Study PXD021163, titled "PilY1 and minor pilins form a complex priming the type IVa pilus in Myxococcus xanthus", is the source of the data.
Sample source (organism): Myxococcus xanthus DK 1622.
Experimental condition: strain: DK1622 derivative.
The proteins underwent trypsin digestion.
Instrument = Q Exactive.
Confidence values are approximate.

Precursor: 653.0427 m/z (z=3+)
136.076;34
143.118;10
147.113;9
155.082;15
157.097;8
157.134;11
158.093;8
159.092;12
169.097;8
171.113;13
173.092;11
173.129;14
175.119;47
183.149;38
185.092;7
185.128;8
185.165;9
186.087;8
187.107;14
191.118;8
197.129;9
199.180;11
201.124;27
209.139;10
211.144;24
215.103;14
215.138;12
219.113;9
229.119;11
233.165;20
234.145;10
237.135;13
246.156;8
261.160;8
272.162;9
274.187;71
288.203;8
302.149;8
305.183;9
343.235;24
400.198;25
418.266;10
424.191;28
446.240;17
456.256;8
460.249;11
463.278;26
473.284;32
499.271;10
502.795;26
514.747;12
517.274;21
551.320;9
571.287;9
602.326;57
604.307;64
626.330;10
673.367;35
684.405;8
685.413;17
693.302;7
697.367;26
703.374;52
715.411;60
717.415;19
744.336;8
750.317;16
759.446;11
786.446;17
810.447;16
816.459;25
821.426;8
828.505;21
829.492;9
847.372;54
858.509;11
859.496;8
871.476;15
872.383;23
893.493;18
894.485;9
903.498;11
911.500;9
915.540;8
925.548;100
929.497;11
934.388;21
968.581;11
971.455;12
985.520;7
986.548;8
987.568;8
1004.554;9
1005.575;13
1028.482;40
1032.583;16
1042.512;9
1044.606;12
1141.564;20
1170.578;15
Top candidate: KISSM(ox)KDLLPILEQVAR
Conf.: 99%
Molecular formula: C86H153N23O26S
Share of listed intensity explained: 23%
Cleavages seen: 7 of 16
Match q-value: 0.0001
From protein: Chaperonin GroEL 2 (groEL2, Q1D2S1)
Taxon: Myxococcus xanthus
Stretches of unproven order: K1-L8, P10-I11, Q14-V15
Annotated peaks:
- 925.548: y8
- 715.411: y6
- 602.326: y5
- 175.119: y1
- 673.367: b6-H2O
- 473.284: y4
- 463.278: y8++
- 1032.583: b9
- 968.581: b9-CH4SO
- 460.249: b8++
- 246.156: y2
- 456.256: y4-NH3
- 158.093: y1-NH3
Probably mixed in: VYHVQTEDSGVNNPHIITHLFVGGNILASK, 5+, precursor 652.74. Ions: y1 147.113, y2 234.145, y3 305.183, b3 400.198, y4 418.266, b4 499.271, y9 858.509, y10 1005.575